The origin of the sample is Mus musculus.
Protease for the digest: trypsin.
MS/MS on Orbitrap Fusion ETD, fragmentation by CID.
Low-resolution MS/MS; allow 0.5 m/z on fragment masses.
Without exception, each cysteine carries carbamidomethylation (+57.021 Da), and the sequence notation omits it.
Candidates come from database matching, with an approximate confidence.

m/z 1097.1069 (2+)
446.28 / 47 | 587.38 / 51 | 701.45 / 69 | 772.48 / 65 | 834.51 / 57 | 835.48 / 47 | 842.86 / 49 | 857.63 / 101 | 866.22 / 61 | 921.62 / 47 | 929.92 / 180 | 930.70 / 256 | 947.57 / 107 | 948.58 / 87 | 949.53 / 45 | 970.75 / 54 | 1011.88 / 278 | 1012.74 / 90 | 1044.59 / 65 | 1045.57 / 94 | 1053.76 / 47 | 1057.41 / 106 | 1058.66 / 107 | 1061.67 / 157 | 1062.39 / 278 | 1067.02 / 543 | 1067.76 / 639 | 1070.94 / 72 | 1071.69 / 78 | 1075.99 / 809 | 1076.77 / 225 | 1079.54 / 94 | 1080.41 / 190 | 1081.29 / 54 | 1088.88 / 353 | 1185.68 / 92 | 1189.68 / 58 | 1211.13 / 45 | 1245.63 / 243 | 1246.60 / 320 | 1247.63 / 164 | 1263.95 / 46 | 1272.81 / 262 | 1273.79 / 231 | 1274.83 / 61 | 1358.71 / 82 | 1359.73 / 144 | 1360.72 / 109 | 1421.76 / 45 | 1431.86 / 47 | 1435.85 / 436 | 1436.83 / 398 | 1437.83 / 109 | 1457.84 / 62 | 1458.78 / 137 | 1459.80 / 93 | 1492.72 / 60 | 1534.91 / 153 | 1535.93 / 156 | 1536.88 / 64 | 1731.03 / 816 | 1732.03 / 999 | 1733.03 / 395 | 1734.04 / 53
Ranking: {"[Carbamyl]-QYKPVVYSNTIQSLAAIVR": 0.90}
Modified residues: carbamylation on the N-terminus | Elemental formula: C99H161N27O29 | Calculated mass: 2192.1954 Da | Explained intensity: 37% | Bonds covered: 9 of 18 | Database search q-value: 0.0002 | From protein: Guanine nucleotide-binding protein G(o) subunit alpha (Gnao1, P18872) | Measured neutral mass: 2192.199 Da
Assigned peaks: 446.28 [b3-NH3]; 857.63 [y8]; 866.22 [y16^2]; 921.62 [b7]; 970.75 [y9]; 1011.88 [y18^2]; 1053.76 [y10-H2O]; 1071.69 [y10]; 1185.68 [y11]; 1272.81 [y12]; 1273.79 [y12 iso1]; 1435.85 [y13]; 1436.83 [y13 iso1]; 1534.91 [y14]; 1535.93 [y14 iso1]; 1731.03 [y16]; 1732.03 [y16 iso1]